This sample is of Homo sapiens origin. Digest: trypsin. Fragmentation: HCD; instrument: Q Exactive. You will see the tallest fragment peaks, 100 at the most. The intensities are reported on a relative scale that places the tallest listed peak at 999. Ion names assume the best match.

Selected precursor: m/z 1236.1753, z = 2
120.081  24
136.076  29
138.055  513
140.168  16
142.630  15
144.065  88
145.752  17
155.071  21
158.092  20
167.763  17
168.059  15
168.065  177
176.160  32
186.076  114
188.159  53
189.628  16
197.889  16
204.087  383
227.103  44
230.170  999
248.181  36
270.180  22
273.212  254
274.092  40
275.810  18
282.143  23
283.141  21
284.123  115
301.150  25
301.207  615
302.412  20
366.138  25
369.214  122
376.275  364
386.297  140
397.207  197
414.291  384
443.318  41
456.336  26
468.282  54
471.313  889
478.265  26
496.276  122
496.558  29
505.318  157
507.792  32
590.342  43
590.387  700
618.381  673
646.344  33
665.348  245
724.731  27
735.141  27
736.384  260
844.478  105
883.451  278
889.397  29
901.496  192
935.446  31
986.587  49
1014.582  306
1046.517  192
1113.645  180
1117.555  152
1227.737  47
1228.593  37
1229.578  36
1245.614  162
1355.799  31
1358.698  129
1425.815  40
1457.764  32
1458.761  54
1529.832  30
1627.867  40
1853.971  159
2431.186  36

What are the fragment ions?
376.275 is y1, 505.318 is y2, 665.348 is y3, 736.384 is y4, 883.451 is y5, 1046.517 is y6, 1117.555 is y7, 1245.614 is y8, 1358.698 is y9, 1457.764 is y10, 1627.867 is y12, 1853.971 is y14, 301.207 is b1, 414.291 is b2, 471.313 is b3, 618.381 is b4, 844.478 is b6, 901.496 is b7, 1014.582 is b8, 1113.645 is b9, 1228.593 is y8-NH3, 273.212 is a1, 386.297 is a2, 443.318 is a3, 590.387 is a4, 986.587 is a8, 227.103 is int(PE), 270.180 is int(GLV), 284.123 is int(PEG), 397.207 is int(PEGL), 496.276 is int(PEGLV), 120.081 is immonium F, 136.076 is immonium Y, 230.170 is intact tag, 1458.761 is y10 isotope

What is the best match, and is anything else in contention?
[TMT6plex]-ALGFPEGLVIQAYFAC[Carbamidomethyl]EK[TMT6plex] (99%)

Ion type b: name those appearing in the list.
b1, b2, b3, b4, b6, b7, b8 and b9.

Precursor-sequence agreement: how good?
Expected m/z 1236.1741; deviation +1.0 ppm.

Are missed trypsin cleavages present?
Missed cleavages: none.

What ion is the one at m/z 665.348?
You are looking at y3 at m/z 665.348, which corresponds to the last 3 residues (CEK), charge 1+.